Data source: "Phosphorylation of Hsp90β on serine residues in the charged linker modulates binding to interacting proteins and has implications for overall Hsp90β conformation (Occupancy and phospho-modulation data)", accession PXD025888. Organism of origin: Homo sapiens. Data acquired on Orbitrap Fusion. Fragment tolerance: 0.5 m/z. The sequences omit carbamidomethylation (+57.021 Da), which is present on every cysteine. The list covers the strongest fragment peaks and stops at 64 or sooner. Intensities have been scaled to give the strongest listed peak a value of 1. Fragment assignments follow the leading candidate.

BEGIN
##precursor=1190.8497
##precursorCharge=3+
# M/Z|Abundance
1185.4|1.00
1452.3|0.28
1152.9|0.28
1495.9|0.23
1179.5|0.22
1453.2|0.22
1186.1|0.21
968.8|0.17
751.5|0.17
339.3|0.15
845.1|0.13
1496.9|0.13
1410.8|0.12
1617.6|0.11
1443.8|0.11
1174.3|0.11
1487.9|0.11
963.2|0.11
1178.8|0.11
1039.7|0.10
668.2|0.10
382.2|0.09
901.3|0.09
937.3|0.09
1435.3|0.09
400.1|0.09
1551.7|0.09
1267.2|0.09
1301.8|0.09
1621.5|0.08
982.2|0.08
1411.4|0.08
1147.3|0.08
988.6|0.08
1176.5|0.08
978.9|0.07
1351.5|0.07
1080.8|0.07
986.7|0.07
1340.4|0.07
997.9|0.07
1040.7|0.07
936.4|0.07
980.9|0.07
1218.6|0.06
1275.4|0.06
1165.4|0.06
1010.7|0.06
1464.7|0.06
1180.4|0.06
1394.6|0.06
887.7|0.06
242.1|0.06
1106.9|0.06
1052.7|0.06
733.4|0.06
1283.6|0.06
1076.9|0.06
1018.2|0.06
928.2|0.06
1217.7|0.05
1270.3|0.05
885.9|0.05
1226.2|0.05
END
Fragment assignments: no ion series assigned
Best match: unknown